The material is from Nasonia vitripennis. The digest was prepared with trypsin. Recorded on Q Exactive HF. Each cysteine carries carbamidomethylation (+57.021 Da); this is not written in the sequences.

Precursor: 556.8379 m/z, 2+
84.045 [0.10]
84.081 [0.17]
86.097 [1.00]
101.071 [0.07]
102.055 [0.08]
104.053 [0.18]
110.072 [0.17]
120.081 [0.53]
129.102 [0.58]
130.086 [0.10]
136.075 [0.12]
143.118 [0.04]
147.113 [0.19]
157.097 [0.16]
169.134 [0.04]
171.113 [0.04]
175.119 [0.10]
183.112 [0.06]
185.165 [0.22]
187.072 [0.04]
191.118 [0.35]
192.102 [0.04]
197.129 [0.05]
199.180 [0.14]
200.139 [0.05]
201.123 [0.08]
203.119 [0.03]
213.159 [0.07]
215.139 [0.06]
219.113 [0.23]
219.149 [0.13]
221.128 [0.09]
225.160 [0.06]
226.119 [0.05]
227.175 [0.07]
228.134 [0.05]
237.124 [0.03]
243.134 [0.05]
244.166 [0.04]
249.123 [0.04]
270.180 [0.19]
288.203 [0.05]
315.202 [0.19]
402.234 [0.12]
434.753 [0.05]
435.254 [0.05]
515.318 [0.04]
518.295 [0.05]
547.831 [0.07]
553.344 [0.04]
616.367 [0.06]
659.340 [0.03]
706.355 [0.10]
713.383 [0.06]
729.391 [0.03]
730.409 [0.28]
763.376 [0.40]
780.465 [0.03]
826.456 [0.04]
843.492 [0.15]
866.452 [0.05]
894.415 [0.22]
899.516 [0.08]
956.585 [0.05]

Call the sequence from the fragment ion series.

The precursor, m/z 556.8379 with charge state 2+, has neutral mass 1111.661 Da.

y series (read from the C-terminus; start 19.018, water plus a proton):
y1 147.113: +128.095 = K
y3 315.202: +168.089 = a gap consistent with A + P
y4 402.234: +87.032 = S
y5 515.318: +113.084 = L/I
y6 616.367: +101.049 = T
y7 730.409: +114.042 = N
y8 843.492: +113.083 = L/I
y9 956.585: +113.093 = L/I
The whole peptide (MH+) lies 156.08 above the last y ion, matching a gap consistent with R, or G + V

The b ladder begins at 1.007 (a proton) and is read from the N-terminus:
b? 157.097: +156.090 = a gap consistent with R, or G + V
b? 270.180: +113.083 = L/I

That gives [156.090 Da]LLNTLS[168.089 Da]K; these steps do not settle the rest. Any L could be I.

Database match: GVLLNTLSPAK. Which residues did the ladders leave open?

156.090 Da is GV, whose residues add up to 156.090.
168.089 Da is PA, whose residues add up to 168.090.
Its calculated mass is 1111.660 Da, and the precursor gives 1111.661.

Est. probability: 0.99
Marked peaks: 147.113 y1 | 315.202 y3 | 402.234 y4 | 515.318 y5 | 616.367 y6 | 730.409 y7 | 843.492 y8 | 956.585 y9 | 157.097 b2 | 270.180 b3 | 130.086 y1-NH3 | 200.139 y2-H2O | 201.123 y2-NH3 | 713.383 y7-NH3 | 780.465 b8-H2O | 129.102 a2 | 547.831 p-H2O++ | 185.165 int VL-CO | 197.129 int TL-H2O | 199.180 int LL-CO | 213.159 int VL | 215.139 int TL | 227.175 int LL | 228.134 int LN | 84.081 Imm-K-NH3 | 86.097 Imm-L/I